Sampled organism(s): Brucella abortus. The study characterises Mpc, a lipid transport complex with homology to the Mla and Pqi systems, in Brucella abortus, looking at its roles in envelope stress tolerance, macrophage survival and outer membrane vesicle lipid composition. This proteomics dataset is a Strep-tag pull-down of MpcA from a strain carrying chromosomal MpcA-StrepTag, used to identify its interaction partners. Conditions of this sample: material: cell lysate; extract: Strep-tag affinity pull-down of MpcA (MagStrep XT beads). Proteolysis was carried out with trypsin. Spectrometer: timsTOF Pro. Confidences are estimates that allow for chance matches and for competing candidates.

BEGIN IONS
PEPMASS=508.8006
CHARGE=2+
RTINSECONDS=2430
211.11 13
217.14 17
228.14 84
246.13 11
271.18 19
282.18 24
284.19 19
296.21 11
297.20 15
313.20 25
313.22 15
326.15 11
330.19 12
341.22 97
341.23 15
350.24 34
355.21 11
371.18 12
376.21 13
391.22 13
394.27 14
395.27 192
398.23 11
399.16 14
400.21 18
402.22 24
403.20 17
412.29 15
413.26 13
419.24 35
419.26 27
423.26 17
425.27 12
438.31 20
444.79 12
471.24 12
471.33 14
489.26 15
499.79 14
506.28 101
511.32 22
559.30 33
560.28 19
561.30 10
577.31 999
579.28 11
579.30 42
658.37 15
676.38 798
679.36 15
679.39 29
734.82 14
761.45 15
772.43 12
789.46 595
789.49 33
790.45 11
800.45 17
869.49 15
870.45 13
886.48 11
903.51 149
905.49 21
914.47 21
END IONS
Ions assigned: y3+ +MIR at 419.24 | y4+ +S at 506.28 | y5+ +A at 577.31 | y6+ +V at 676.38 | y7+ +L at 789.46 | y8+ +N at 903.51 | b2+ +LN at 228.14 | b3+ +L at 341.22 | y2-NH3+ at 271.18 | y3-NH3+ at 402.22 | y5-H2O+ at 559.30 | y5-NH3+ at 560.28 | y6-H2O+ at 658.37 | y7-NH3+ at 772.43 | y8-NH3+ at 886.48 | b2-NH3+ at 211.11 | b4-NH3+ at 423.26 | a3+ at 313.22 | p-H2O++ at 499.79 | int. LVA at 284.19 | int. ASMI at 403.20
Assignment: LNLVASMIR
Confidence: almost certain, 99%
Modifications: none | Elemental formula: C44H81N13O12S | Cleavages seen: 6 of 8 | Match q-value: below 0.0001 | Protein match: Large ribosomal subunit protein uL22 (rplV, Q57CR3) | Residues: 29-37 | Order not shown by the fragments: M7-R9